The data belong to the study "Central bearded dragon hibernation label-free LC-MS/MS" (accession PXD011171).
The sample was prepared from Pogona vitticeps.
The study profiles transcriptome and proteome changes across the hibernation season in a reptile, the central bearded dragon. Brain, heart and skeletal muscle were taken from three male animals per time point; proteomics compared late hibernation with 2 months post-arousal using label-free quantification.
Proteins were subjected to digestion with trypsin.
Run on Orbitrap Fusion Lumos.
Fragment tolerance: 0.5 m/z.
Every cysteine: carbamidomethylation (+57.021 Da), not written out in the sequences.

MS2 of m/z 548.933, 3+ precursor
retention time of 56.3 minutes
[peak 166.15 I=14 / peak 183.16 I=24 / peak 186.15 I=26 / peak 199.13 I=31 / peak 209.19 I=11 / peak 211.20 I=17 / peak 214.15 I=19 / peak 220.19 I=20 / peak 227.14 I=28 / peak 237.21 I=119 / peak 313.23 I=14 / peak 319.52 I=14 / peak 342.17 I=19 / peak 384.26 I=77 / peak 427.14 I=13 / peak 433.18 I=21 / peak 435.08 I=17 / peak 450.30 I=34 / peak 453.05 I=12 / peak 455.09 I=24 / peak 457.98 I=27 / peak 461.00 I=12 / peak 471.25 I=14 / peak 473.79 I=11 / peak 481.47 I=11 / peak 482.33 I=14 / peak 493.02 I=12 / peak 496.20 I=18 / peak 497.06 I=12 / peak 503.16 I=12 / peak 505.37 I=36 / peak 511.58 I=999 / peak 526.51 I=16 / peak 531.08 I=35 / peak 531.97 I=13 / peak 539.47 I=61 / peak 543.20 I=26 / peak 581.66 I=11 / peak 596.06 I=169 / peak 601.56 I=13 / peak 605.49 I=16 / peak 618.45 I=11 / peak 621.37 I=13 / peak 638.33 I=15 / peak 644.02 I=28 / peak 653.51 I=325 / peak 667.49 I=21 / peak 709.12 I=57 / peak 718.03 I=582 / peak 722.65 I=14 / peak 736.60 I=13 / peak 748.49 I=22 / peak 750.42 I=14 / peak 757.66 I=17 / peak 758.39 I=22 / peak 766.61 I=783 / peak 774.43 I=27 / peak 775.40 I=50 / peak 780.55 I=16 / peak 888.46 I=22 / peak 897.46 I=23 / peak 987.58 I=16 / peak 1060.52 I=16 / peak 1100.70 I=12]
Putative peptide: LPEDLYFERCFR
Certainty: 99%
PTMs: only the fixed ones
Formula: C75H109N19O21S
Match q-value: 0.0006
Protein match: Cytochrome b-c1 complex subunit 7 (UQCRB, A0ABM5GC73)
Neutral mass: 1643.777 Da
Stretches of unproven order: E8-R12
Interpreted peaks: a2 = 183.16 | y5 2+ = 384.26 | b4 = 455.09 | y6 2+ = 457.98 | y11 3+ = 511.58 | y7 2+ = 539.47 | p-H2O 3+ = 543.20 | y8 2+ = 596.06 | y9 2+ = 653.51 | y10 2+ = 718.03 | y11 2+ = 766.61 | y6-NH3 = 897.46